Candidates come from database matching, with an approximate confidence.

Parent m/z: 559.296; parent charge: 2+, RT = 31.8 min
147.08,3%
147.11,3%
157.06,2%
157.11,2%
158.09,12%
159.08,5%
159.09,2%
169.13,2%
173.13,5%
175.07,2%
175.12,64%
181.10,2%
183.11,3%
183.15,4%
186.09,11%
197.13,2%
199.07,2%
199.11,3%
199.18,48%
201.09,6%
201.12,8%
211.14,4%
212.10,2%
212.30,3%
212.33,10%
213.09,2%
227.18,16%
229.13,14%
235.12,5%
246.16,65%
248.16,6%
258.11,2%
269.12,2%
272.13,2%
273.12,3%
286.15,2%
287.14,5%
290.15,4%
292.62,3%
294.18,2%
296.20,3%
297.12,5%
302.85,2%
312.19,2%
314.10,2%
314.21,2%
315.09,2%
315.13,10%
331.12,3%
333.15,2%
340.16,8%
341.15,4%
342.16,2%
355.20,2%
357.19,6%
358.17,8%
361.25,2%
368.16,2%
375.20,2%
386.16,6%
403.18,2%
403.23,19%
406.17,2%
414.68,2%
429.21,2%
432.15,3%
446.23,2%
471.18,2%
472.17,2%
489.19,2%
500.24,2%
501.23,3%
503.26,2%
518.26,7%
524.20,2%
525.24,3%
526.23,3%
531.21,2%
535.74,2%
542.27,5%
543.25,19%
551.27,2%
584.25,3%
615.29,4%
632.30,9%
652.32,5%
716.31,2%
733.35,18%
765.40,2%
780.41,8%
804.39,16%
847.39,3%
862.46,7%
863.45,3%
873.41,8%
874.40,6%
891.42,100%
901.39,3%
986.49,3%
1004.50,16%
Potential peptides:
- ILSATNDLDR (near certain, 99%)
PTMs: none
Theoretical neutral mass: 1116.5775 Da
Bonds covered: 9 of 9
Source protein: Mediator of RNA polymerase II transcription subunit 16 (MED16, Q9Y2X0)
Organism: Homo sapiens
Precursor neutral mass: 1116.577 Da
Fragment matches:
- y1, 175.12
- y2, 290.15
- y3, 403.23
- y4, 518.26
- y5, 632.30
- y6, 733.35
- y7, 804.39
- y8, 891.42
- y9, 1004.50
- b2, 227.18
- b3, 314.21
- y1-18, 157.11
- y1-17, 158.09
- y2-17, 273.12
- y4-18, 500.24
- y4-17, 501.23
- y6-18^2, 358.17
- y8-18, 873.41
- y8-17, 874.40
- y9-18, 986.49
- b3-18, 296.20
- a2, 199.18
- internal SA, 159.08
- internal LS-28, 173.13
- internal LS-18, 183.11
- internal LS, 201.12
- internal ATN-18, 269.12
- internal ATN, 287.14
- internal TND, 331.12

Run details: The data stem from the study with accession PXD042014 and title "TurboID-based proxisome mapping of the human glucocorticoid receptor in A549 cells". Species: Homo sapiens. Sample conditions: strain: A549; material: cells; extract: streptavidin pull-down of biotinylated proteins. Cleavage enzyme: trypsin. Note that the data were acquired on Q Exactive HF with HCD fragmentation.